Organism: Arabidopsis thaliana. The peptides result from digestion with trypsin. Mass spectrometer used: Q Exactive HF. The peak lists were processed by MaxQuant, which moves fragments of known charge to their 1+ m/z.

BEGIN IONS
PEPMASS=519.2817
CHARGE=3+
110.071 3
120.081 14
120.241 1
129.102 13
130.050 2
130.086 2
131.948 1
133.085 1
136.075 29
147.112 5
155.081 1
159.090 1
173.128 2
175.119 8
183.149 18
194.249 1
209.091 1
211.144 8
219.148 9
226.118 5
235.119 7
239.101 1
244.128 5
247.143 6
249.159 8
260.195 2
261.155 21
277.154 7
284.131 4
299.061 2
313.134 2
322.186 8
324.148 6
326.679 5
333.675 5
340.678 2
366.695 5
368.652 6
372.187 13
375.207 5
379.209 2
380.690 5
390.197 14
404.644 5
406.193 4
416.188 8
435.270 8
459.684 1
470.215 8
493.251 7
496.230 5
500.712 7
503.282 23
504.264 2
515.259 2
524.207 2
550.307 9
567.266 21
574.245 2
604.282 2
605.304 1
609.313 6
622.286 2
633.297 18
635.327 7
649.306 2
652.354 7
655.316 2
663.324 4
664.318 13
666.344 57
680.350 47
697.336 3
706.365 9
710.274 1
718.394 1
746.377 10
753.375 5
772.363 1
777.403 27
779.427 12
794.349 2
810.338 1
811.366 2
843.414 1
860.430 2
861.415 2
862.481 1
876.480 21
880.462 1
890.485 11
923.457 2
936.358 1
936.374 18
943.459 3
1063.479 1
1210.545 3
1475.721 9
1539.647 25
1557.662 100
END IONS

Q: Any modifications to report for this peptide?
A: None.

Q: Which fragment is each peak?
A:
| m/z | ion |
|---|---|
| 147.112 | y1 +K |
| 261.155 | y2 +N |
| 390.197 | y3 +E |
| 503.282 | y4 +L |
| 666.344 | y5 +Y |
| 333.675 | y5(2+) |
| 779.427 | y6 +I |
| 876.480 | y7 +P |
| 211.144 | b2 +IP |
| 609.313 | b5 +HFN |
| 680.350 | b6 +A |
| 340.678 | b6(2+) |
| 777.403 | b7 +P |
| 890.485 | b8 +I |
| 129.102 | y1-H2O |
| 130.086 | y1-NH3 |
| 244.128 | y2-NH3 |
| 372.187 | y3-H2O |
| 663.324 | b6-NH3 |
| 380.690 | b7-NH3(2+) |
| 183.149 | a2 |
| 652.354 | a6 |
| 235.119 | internal PH |
| 249.159 | internal IY-CO |
| 277.154 | internal IY |
| 470.215 | internal HFNA |
| 496.230 | internal PHFN |
| 567.266 | internal PHFNA |
| 664.318 | internal PHFNAP |
| 110.071 | Imm-H |
| 120.081 | Imm-F |
| 136.075 | Imm-Y |

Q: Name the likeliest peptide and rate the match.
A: IPHFNAPIYLENK
ID confidence: 99%
Competing matches: none in contention

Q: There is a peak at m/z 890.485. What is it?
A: The identity of the m/z 890.485 peak is b8: the first 8 residues (IPHFNAPI), charge 1+.

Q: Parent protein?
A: Putative H/ACA ribonucleoprotein complex subunit 1-like protein 1 (At3g03920, Q8VZT0), residues 81 to 93 (shared; other genes: 1).

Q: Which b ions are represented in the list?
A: b2, b5, b6, b7 and b8.

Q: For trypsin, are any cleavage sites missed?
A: There are none.